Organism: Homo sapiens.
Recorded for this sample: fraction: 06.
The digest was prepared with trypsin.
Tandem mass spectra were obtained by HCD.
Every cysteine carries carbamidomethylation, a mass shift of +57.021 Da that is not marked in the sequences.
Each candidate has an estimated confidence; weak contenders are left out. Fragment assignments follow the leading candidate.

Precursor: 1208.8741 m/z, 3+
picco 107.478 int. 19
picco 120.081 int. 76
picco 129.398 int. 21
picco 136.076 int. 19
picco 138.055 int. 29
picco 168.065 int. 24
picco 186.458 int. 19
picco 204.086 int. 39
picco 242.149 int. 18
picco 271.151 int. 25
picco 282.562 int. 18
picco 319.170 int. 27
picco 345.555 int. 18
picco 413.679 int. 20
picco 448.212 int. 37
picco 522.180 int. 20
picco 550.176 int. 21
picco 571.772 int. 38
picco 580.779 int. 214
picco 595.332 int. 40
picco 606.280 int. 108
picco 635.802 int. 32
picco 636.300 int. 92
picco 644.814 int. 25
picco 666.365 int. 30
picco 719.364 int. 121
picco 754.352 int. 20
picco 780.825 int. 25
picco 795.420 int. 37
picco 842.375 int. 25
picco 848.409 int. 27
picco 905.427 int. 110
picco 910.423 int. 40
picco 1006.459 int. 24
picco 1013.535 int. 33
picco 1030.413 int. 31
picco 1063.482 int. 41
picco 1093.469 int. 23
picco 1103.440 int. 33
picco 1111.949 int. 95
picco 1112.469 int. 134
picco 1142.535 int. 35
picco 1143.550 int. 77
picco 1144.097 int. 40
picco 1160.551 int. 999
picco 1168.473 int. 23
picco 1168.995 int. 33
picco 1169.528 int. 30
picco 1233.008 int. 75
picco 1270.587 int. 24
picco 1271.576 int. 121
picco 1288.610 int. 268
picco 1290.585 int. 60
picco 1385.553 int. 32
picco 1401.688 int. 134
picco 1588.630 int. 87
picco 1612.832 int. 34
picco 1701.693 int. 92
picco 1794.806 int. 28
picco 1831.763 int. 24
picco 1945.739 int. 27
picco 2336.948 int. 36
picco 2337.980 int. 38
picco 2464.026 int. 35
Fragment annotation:
m/z 120.081: immonium F
m/z 136.076: immonium Y
m/z 242.149: IQ internal
m/z 271.151: b3
m/z 319.170: y3
m/z 448.212: y4
m/z 522.180: EDNY internal
m/z 571.772: y12-H2O²⁺
m/z 580.779: y12²⁺
m/z 595.332: b6
m/z 606.280: y6
m/z 635.802: y13-H2O²⁺
m/z 636.300: y13-NH3²⁺
m/z 644.814: y13²⁺
m/z 666.365: b7
m/z 719.364: y7
m/z 795.420: b8
m/z 842.375: b16-H2O²⁺
m/z 848.409: y8
m/z 905.427: y9
m/z 910.423: b9
m/z 1006.459: y10
m/z 1030.413: b19²⁺
m/z 1063.482: y11
m/z 1103.440: b20-NH3²⁺
m/z 1111.949: b20²⁺
m/z 1142.535: y12-H2O
m/z 1160.551: y12
m/z 1168.473: b21²⁺
m/z 1169.528: y22-NH3²⁺
m/z 1270.587: y13-H2O
m/z 1271.576: y13-NH3
m/z 1288.610: y13
m/z 1401.688: y14
m/z 1588.630: b15
m/z 1701.693: b16
m/z 2464.026: b22
First choice: GGRPQVAEDEDDDGFIEDNYIQPGTGELGTEGSR via the M+1 peak
Posterior probability: 0.90
Monoisotopic mass: 3622.5932 Da
Share of listed intensity explained: 77%
Source protein: Type III endosome membrane protein TEMP (C1orf210, Q8IVY1)
Protein positions: 75-108
Species: Homo sapiens